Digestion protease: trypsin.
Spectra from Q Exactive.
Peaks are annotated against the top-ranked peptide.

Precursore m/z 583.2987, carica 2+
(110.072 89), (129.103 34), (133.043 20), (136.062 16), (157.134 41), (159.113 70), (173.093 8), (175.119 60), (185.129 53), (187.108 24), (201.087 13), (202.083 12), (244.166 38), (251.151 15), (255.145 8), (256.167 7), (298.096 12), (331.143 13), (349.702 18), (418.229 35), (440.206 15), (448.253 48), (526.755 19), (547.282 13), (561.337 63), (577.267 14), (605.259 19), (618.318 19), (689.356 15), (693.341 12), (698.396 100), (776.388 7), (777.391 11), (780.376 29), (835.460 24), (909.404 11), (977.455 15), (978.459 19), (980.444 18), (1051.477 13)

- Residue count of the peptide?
  A total of 10 residues.

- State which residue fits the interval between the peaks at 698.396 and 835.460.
  The gap is 137.064, which matches histidine (H), residue mass 137.059.

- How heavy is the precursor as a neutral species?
  1164.583 Da [(m/z − 1.00728) × 2].

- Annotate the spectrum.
  175.119 is y1 +R; 448.253 is y4 +TTA; 561.337 is y5 +I; 698.396 is y6 +H; 349.702 is y6++; 835.460 is y7 +H; 418.229 is y7++; 526.755 is y9++ +GC[Carbamidomethyl]; 331.143 is b3 +LGC[Carbamidomethyl]; 605.259 is b5 +HH; 978.459 is y8-NH3; 577.267 is a5; 173.093 is internal TA; 251.151 is internal HI; 298.096 is internal C[Carbamidomethyl]H; 110.072 is imm H; 133.043 is imm C(cam)

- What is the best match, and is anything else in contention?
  {"LGC[Carbamidomethyl]HHITTAR": "99%"}

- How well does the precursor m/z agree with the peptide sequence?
  That is an error of +0.5 ppm, since the calculated m/z is 583.2984.

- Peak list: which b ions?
  b3 and b5.